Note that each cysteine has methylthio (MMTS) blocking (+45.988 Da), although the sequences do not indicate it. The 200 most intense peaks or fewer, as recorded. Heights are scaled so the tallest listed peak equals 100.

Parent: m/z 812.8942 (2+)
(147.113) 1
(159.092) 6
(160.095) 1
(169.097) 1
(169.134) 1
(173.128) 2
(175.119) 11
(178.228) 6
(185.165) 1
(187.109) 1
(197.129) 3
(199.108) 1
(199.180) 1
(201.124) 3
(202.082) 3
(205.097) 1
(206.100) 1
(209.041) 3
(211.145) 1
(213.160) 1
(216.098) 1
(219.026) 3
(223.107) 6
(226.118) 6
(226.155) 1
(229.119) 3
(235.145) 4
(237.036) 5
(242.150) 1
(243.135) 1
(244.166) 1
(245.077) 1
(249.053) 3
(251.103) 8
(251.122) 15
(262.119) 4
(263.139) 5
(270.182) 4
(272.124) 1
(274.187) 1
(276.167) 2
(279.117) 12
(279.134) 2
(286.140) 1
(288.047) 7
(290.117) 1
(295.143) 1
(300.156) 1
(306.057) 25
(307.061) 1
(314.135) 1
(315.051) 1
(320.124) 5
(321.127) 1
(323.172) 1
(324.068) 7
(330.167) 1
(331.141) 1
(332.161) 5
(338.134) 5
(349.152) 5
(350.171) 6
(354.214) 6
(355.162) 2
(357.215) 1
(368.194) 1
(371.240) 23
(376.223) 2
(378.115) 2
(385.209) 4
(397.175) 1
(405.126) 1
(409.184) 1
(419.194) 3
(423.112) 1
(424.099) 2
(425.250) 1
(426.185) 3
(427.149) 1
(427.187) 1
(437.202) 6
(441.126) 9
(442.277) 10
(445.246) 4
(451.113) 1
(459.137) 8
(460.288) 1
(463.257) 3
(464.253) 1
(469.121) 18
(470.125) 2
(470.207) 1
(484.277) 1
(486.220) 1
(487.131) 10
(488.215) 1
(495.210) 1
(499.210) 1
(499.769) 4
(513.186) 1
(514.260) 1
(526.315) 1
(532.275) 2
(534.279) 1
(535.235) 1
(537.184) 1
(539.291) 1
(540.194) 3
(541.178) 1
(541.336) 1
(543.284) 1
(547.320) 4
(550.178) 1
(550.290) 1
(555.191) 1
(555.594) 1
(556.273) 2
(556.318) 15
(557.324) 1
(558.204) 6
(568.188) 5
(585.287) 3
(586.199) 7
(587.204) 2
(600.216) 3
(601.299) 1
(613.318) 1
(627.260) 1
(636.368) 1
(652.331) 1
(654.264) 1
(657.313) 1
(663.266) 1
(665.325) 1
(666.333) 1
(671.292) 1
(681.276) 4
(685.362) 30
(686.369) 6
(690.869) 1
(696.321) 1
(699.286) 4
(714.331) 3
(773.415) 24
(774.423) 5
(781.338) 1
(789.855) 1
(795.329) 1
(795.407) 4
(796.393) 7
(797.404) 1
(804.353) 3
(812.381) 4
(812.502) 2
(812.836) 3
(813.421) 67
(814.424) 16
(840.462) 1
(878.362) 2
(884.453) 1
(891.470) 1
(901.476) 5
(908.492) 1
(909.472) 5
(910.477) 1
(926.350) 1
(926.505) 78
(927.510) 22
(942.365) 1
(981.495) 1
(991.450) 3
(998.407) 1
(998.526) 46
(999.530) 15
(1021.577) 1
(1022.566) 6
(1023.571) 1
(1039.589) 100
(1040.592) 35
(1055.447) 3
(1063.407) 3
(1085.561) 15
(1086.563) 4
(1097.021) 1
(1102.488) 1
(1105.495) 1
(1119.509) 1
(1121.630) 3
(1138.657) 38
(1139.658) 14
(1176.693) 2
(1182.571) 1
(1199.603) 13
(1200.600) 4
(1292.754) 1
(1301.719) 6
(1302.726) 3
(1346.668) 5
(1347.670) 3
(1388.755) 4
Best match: CSSYVLLQENAPVR (99%)
Modified residues: only the fixed ones; Elemental formula: C69H113N19O22S2; Precursor mass error: -0.6 ppm; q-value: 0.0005; Source protein: Polynucleotide 5'-hydroxyl-kinase NOL9 (Nol9, Q3TZX8); Position in protein: 259-272; Protein's organism: Mus musculus; Order not shown by the fragments: C1-S2, L7-Q8
What each peak is: y1 +R 175.12; y2 +V 274.19; y3 +P 371.24; y4 +A 442.28; y5 +N 556.32; y6 +E 685.36; y8 +LQ 926.51; y9 +L 1039.59; y10 +V 1138.66; y11 +Y 1301.72; y12 +S 1388.76; b2 +CS 237.04; b3 +S 324.07; b4 +Y 487.13; b5 +V 586.20; b6 +L 699.29; y3-NH3 354.21; y4-NH3 425.25; y5-NH3 539.29; y7-H2O 795.41; y7-NH3 796.39; y8-H2O 908.49; y8-NH3 909.47; y9-H2O 1021.58; y9-NH3 1022.57; y10-NH3 1121.63; b2-H2O 219.03; b3-H2O 306.06; b4-H2O 469.12; b5-H2O 568.19; b6-H2O 681.28; a2 209.04; a4 459.14; a5 558.20; a6 671.29; AP internal 169.10; PV-CO internal 169.13; VL-CO internal 185.17; PV internal 197.13; VL internal 213.16; SY-CO internal 223.11; YV-CO internal 235.15; LQ internal 242.15; SY internal 251.10; YV internal 263.14; SSY-H2O internal 320.12; SYV-H2O internal 332.16; SSY internal 338.13; SYV internal 350.17; YVL internal 376.22; SSYV internal 437.20; SYVL internal 463.26; LLQE internal 484.28; b3-H2O+i 307.06; SSY-H2O internal+i 321.13; b4-H2O+i 470.13; y5+i 557.32; b5+i 587.20; y6+i 686.37; y8-NH3+i 910.48; y8+i 927.51; y9-NH3+i 1023.57; y9+i 1040.59; y10+i 1139.66; y11+i 1302.73

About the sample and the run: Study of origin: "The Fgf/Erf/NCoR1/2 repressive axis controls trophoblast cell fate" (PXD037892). The specimen is from Mus musculus. Anti-FLAG M2 co-immunoprecipitation from nuclear extracts of Tbl1x-3xFlag trophoblast stem cells; on-bead trypsin/LysC digestion; nano RSLC coupled to Orbitrap Fusion Lumos or Q Exactive HF. Experimental condition: strain: TSGFP trophoblast stem cell line; material: trophoblast stem cells; genotype: Tbl1x-3xFlag overexpression; treatment: PD0325901; dose: 3 µM; extract: anti-FLAG co-immunoprecipitation of nuclear extract, on-bead digest; method: Orbitrap Fusion Lumos. The protein sample was treated with trypsin for digestion. The technique used to fragment the peptides was HCD.